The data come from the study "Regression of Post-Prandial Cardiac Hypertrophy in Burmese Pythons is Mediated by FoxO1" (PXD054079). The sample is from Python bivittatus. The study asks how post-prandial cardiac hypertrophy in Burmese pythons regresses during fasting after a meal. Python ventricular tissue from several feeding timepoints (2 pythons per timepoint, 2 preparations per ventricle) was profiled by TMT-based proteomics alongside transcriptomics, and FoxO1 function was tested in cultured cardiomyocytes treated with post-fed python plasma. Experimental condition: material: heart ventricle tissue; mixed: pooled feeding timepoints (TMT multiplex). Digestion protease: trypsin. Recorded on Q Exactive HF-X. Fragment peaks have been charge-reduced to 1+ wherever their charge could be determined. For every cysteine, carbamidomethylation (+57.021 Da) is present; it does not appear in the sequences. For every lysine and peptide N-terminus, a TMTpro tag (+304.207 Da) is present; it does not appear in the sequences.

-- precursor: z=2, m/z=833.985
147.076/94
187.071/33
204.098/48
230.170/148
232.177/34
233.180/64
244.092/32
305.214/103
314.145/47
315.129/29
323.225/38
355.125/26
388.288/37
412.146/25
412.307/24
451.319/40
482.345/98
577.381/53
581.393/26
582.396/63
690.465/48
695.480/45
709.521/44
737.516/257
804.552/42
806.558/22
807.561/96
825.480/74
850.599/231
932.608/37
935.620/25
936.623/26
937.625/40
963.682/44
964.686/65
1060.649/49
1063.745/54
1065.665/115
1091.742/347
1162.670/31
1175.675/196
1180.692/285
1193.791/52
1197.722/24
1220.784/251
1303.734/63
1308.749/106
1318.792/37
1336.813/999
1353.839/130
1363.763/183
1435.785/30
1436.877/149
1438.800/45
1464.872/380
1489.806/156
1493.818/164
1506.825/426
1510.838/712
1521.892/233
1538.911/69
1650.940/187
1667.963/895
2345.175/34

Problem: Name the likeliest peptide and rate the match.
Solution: KLLQEDQGQ
How sure: high, 99%

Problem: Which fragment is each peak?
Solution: 1091.742 (b4+); 737.516 (b1+); 1220.784 (b5+); 850.599 (b2+); 305.214 (intact tag); 147.076 (y1+); 1063.745 (a4+); 204.098 (y2+); 314.145 (y3-H2O+); 709.521 (a1+); 963.682 (b3+); 1318.792 (b6-NH3+); 187.071 (y2-NH3+); 315.129 (y3-NH3+)

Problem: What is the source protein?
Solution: Acetyl-coenzyme A synthetase (LOC103052928, A0A9F5MVD7), residues 670 to 678.